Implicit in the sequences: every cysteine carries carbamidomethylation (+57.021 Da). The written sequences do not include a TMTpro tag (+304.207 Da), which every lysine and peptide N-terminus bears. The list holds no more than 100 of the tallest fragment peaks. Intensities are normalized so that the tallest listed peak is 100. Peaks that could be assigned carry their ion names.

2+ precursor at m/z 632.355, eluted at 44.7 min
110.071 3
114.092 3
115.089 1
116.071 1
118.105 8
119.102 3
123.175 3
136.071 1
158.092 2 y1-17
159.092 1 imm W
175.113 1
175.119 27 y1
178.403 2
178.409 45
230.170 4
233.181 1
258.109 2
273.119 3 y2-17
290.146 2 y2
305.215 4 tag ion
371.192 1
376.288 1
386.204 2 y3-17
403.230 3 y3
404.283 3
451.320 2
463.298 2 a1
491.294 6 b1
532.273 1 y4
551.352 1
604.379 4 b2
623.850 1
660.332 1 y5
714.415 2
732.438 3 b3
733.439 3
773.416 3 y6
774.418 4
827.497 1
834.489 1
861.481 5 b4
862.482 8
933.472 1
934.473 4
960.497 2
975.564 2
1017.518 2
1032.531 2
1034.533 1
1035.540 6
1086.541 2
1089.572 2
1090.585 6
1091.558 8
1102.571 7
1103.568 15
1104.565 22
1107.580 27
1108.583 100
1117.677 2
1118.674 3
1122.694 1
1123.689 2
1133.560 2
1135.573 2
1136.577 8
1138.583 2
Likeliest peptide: WLQEIDR (confident)
Theoretical neutral mass: 1262.6944 Da; Explained intensity: 16%; Bonds covered: 6 of 6; Specificity: one end was not made by the enzyme; Order taken from the database: none

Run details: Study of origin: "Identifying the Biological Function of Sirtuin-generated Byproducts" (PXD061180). The analysed material came from Homo sapiens. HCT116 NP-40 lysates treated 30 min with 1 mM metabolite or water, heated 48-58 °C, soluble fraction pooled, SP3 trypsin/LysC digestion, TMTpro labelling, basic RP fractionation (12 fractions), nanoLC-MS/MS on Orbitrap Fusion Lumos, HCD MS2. The protease here was trypsin. Note that the data were acquired on Orbitrap Fusion Lumos with HCD fragmentation.